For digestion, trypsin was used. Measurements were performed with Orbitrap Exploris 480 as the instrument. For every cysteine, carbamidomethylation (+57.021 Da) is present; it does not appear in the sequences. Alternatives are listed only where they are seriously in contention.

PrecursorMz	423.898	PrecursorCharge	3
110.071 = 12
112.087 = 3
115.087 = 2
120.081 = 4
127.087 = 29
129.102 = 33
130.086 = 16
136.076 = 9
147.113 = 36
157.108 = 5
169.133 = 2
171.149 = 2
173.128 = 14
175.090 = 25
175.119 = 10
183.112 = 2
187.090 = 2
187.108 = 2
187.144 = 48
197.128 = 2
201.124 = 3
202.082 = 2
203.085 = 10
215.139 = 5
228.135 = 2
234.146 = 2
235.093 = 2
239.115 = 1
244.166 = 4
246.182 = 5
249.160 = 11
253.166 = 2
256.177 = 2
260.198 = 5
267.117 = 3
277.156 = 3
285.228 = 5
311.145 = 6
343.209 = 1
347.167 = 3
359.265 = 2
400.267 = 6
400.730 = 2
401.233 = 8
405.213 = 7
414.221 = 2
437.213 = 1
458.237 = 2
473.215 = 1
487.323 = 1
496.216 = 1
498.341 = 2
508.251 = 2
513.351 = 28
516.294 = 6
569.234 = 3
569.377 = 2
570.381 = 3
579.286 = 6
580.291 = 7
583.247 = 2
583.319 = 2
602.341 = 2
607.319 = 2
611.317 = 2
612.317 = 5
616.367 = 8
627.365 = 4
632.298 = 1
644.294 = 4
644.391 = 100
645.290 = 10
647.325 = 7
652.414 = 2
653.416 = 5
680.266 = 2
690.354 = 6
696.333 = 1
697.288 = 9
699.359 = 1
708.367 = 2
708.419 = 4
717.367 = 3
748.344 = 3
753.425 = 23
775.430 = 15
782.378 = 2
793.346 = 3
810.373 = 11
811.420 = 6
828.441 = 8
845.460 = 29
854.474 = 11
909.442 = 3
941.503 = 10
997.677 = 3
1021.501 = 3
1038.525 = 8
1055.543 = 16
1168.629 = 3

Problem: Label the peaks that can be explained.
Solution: {"147.113": "y_1", "246.182": "y_2", "359.265": "y_3", "487.323": "y_4", "244.166": "y_4^2", "616.367": "y_5", "753.425": "y_6", "854.474": "y_7", "941.503": "y_8", "1055.543": "y_9", "1168.629": "y_10", "215.139": "b_2", "129.102": "y_1-18", "130.086": "y_1-17", "1038.525": "y_9-17", "197.128": "b_2-18", "187.144": "a_2", "496.216": "int THEQ", "508.251": "int HEQL", "110.071": "imm(H)"}

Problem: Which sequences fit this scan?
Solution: TLNSTHEQLVK (prob. 0.99)

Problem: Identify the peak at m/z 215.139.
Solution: m/z 215.139 corresponds to b_2, i.e. the first 2 residues (TL), charge 1+.

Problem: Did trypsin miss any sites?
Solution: The peptide contains none.

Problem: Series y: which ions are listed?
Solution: y1, y2, y3, y4, y5, y6, y7, y8, y9 and y10.